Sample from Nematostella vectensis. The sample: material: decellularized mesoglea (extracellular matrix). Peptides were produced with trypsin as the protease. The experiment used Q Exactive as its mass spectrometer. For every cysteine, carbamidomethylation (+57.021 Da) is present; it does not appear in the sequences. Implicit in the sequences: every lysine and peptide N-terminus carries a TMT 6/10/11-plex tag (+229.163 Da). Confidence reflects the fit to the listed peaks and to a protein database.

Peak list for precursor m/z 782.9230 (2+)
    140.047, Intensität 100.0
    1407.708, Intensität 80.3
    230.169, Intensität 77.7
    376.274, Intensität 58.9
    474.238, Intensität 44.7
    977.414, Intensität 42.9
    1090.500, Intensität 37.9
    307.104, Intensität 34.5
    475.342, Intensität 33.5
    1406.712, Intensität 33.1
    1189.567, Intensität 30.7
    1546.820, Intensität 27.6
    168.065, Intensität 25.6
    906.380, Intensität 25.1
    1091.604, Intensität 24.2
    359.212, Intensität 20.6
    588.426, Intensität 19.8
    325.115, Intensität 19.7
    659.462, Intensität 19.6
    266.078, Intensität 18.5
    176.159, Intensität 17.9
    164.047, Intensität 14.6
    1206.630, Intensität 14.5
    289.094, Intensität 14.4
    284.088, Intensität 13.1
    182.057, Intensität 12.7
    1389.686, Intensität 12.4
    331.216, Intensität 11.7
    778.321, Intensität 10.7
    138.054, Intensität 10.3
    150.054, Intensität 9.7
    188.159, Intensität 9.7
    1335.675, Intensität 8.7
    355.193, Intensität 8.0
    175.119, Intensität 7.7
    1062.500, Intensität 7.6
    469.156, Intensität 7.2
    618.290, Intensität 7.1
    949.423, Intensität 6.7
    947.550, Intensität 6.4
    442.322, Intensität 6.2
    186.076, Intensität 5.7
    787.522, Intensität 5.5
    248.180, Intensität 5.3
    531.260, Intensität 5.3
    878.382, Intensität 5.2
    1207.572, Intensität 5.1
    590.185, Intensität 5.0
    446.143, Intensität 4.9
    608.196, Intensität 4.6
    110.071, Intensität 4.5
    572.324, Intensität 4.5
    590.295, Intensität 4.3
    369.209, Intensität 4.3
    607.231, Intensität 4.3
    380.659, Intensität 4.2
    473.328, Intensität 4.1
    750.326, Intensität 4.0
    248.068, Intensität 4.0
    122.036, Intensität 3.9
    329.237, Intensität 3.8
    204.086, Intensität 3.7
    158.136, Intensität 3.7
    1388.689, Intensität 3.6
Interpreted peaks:
- 230.169: cleaved tag
- 376.274: y_1
- 474.238: b_2
- 977.414: b_7
- 1090.500: b_8
- 475.342: y_2
- 1189.567: b_9
- 906.380: b_6
- 1091.604: y_8
- 359.212: b_1
- 588.426: y_3
- 659.462: y_4
- 1206.630: y_9
- 331.216: a_1
- 778.321: b_5
- 1062.500: a_8
- 618.290: b_4
- 949.423: a_7
- 947.550: y_6
- 787.522: y_5
- 531.260: b_3
- 878.382: a_6
- 590.295: a_4
- 750.326: a_5
Assignment: EDGSCQALVK
Probability correct: 99%
Chemical formula: C60[13C]8H115N15[15N]2O22S